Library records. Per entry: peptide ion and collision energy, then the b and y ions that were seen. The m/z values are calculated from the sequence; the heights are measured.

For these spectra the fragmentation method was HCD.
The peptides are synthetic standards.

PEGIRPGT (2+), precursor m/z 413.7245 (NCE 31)
120.066 30 y1
227.103 140 b2
274.140 100 y3
284.124 40 b3
430.241 60 y4
543.325 30 y5
553.309 10 b5
600.346 949 y6
729.389 999 y7

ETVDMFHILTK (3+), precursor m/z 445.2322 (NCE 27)
147.113 70 y1
231.098 20 b2
248.160 80 y2
306.197 60 y5^2
361.245 60 y3
379.732 190 y6^2
445.252 260 y7^2
474.329 80 y4
502.765 999 y8^2
552.299 290 y9^2
602.823 30 y10^2
611.388 170 y5
758.456 160 y6
889.496 40 y7
1004.523 60 y8

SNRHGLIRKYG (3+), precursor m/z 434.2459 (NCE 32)
202.082 60 b2
239.103 140 y2
248.125 460 b4^2
276.635 529 b5^2
318.695 90 y5^2
333.178 230 b6^2
358.183 430 b3
367.198 130 y3
403.748 300 y7^2
467.770 150 b8^2
472.277 270 y8^2
495.242 190 b4
523.299 400 y4
531.818 519 b9^2
550.328 180 y9^2
552.264 440 b5
607.349 420 y10^2
636.383 999 y5
665.348 210 b6
749.467 360 y6
806.488 729 y7
943.547 60 y8

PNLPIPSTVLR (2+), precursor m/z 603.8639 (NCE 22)
212.103 350 b2
325.187 679 b3
422.240 20 b4
441.774 30 y8^2
498.316 90 y9^2
535.324 120 b5
672.404 250 y6
785.488 40 y7
882.541 999 y8
995.625 110 y9
1109.668 20 y10

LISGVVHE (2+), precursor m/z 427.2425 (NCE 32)
227.175 130 b2
285.119 999 y2
384.188 220 y3
483.256 30 y4
540.278 80 y5
627.310 579 y6
740.394 70 y7